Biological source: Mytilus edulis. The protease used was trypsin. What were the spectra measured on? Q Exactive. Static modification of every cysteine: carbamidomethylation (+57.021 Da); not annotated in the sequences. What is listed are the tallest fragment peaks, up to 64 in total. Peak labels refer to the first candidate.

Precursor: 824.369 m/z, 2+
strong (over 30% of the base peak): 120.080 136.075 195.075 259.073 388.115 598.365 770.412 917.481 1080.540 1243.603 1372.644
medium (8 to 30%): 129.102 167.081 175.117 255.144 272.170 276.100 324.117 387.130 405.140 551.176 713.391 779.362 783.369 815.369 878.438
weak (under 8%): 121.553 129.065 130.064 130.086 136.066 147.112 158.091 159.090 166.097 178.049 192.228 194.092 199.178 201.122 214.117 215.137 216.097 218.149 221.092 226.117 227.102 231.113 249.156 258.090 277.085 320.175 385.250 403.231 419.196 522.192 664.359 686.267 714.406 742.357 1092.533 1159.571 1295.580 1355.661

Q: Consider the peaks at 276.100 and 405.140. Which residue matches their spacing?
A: The step is 129.040; glutamate (E) has residue mass 129.043 and matches it.

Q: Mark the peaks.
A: 120.080 = immonium F, 136.075 = immonium Y, 158.091 = y1-NH3, 175.117 = y1, 214.117 = int VN, 255.144 = y2-NH3, 258.090 = b2-H2O, 259.073 = b2-NH3, 272.170 = y2, 276.100 = b2, 277.085 = int M[+15.9949]E, 385.250 = y3, 387.130 = b3-H2O, 388.115 = b3-NH3, 405.140 = b3, 551.176 = b4-NH3, 598.365 = y5, 713.391 = y6, 770.412 = y7, 815.369 = parent-H2O(2+), 917.481 = y8, 1080.540 = y9, 1243.603 = y10, 1372.644 = y11

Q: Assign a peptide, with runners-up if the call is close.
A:
- QM[+15.9949]EYYFGDVNLPR (fairly high)